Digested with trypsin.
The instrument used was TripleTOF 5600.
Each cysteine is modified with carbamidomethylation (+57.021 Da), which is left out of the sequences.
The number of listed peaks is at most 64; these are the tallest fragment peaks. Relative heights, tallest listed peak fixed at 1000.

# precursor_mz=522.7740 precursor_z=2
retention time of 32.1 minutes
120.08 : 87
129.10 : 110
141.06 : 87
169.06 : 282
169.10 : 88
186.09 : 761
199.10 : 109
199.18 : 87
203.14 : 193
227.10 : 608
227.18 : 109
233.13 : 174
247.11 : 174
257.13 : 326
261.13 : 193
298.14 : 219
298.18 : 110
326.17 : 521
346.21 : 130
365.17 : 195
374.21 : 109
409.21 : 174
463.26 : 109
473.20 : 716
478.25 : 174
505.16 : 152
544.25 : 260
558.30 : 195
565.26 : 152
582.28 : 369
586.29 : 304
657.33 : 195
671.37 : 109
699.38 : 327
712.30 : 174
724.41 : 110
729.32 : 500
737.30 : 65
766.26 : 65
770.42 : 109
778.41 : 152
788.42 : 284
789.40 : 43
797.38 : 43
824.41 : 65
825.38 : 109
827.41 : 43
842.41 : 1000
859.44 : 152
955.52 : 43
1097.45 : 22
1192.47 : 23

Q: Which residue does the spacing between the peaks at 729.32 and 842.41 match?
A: The step is 113.09; leucine or isoleucine (L/I) has residue mass 113.08 and matches it.

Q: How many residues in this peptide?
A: Its length is 10 residues.

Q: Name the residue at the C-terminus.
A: Alanine, written A.

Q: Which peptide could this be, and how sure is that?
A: GQAPEVM[Oxidation]IIA, probability 0.99

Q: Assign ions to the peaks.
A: b(8) at 842.41, b(2) at 186.09, int(PE) at 227.10, int(PEV) at 326.17, b(7) at 729.32, b(6) at 582.28, b(3) at 257.13, int(PEVM[Oxidation]I) at 586.29, y(7) at 788.42, b(2)-NH3 at 169.06, int(APE) at 298.14, y(2) at 203.14, int(VM[Oxidation]) at 247.11, b(7)-NH3 at 712.30, b(6)-NH3 at 565.26, b(8)-CH4SO at 778.41, b(8)-NH3 at 825.38, int(M[Oxidation]II) at 374.21, y(4) at 463.26, y(7)-H2O at 770.42, int(AP) at 169.10, b(8)-H2O at 824.41